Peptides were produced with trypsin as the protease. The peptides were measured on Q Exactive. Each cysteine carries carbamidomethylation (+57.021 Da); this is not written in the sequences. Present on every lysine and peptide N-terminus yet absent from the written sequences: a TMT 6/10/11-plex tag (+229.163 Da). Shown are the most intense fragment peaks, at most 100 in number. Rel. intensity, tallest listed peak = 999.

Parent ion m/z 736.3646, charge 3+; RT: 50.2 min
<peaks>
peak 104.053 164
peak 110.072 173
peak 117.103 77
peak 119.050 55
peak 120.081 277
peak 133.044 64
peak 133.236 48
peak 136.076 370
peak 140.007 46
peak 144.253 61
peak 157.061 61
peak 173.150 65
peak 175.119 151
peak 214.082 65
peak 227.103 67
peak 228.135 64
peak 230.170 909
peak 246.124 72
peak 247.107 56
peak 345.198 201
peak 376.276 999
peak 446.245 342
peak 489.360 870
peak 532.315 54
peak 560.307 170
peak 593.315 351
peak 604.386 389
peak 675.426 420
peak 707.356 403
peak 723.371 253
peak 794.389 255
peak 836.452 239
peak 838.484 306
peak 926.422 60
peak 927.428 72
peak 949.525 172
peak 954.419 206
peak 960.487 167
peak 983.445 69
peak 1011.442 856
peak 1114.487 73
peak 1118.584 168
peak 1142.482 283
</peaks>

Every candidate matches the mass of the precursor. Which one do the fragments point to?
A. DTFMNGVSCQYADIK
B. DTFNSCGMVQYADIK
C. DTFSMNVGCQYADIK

Result: B, DTFNSCGMVQYADIK.

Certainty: 99%
Explained peaks: 376.276 y1 +K; 489.360 y2 +I; 604.386 y3 +D; 675.426 y4 +A; 838.484 y5 +Y; 345.198 b1 +D; 446.245 b2 +T; 593.315 b3 +F; 707.356 b4 +N; 794.389 b5 +S; 954.419 b6 +C; 1011.442 b7 +G; 1142.482 b8 +M; 949.525 y6-NH3; 926.422 a6; 983.445 a7; 1114.487 a8; 228.135 internal VQ; 104.053 imm. M; 120.081 imm. F; 133.044 imm. C(cam); 136.076 imm. Y; 230.170 tag ion